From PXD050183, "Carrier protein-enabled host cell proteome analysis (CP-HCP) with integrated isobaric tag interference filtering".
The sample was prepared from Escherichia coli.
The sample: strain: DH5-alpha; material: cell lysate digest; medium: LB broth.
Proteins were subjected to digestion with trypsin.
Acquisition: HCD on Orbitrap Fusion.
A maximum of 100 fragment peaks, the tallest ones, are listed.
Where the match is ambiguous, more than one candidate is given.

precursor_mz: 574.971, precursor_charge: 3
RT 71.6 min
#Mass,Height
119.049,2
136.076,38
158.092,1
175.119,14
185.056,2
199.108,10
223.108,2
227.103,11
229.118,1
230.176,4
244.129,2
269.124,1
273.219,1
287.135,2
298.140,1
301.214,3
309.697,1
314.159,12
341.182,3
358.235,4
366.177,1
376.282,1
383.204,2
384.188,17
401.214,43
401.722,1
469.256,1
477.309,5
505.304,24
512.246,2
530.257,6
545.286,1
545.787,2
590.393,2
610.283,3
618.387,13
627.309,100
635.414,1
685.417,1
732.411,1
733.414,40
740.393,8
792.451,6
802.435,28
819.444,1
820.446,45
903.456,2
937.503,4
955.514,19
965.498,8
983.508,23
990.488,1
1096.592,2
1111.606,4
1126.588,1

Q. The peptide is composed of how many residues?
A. Number of residues: 13.

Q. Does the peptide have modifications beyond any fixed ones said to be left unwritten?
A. Yes, it has a TMT 6/10/11-plex tag on the N-terminus.

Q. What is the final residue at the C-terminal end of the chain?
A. R (arginine).

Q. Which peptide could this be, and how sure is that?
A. (+229.16)-AGFLDSYIPEPER (prob. 99%)

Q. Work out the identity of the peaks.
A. 136.08 [Imm-Y], 158.09 [y1-NH3], 175.12 [y1], 199.11 [int(PE-CO)], 227.10 [int(PE)], 229.12 [int(LD)], 287.14 [y2-NH3], 314.16 [y5++], 383.20 [y3-H2O], 384.19 [y3-NH3], 401.21 [y3], 512.25 [y4-H2O], 530.26 [y4], 610.28 [y5-NH3], 618.39 [b4], 627.31 [y5], 733.41 [b5], 740.39 [y6], 802.44 [b6-H2O], 820.45 [b6], 903.46 [y7], 955.51 [a7], 965.50 [b7-H2O], 983.51 [b7], 990.49 [y8], 1096.59 [b8]

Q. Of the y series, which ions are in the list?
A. y1, y3, y4, y5, y6, y7 and y8.

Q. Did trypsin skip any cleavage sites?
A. Zero.

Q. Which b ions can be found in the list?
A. b4, b5, b6, b7 and b8.